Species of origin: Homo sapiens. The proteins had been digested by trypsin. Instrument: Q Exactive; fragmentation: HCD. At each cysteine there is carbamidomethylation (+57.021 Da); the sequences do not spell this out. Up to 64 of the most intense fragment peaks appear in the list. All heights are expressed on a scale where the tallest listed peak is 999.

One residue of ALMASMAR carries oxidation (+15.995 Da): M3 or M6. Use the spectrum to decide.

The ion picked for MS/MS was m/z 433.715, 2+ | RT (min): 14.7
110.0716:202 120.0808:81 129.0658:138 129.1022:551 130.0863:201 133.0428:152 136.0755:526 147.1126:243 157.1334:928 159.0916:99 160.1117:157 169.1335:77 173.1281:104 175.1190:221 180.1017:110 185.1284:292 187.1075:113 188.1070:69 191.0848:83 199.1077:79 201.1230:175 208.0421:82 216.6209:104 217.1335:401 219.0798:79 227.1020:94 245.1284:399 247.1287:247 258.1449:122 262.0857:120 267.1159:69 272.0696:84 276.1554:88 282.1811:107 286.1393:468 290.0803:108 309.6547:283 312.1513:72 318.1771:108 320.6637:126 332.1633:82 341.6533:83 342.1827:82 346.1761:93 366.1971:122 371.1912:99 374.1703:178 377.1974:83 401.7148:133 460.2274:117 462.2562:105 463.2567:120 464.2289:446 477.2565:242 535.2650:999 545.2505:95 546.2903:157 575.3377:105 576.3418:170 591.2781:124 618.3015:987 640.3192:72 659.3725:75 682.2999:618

The location is M3: ALM[Oxidation]ASMAR. y3 at 377.1974, y4 at 464.2289 and y5 at 535.2650 can be explained by M3 but not by M6.

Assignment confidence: near certain, 99%
Interpreted peaks: 175.12 = y1 | 377.20 = y3 | 464.23 = y4 | 535.27 = y5 | 682.30 = y6 | 341.65 = y6²⁺ | 185.13 = b2 | 332.16 = b3 | 618.30 = y6-CH4SO | 309.65 = y6-CH4SO²⁺ | 157.13 = a2 | 401.71 = precursor-CH4SO²⁺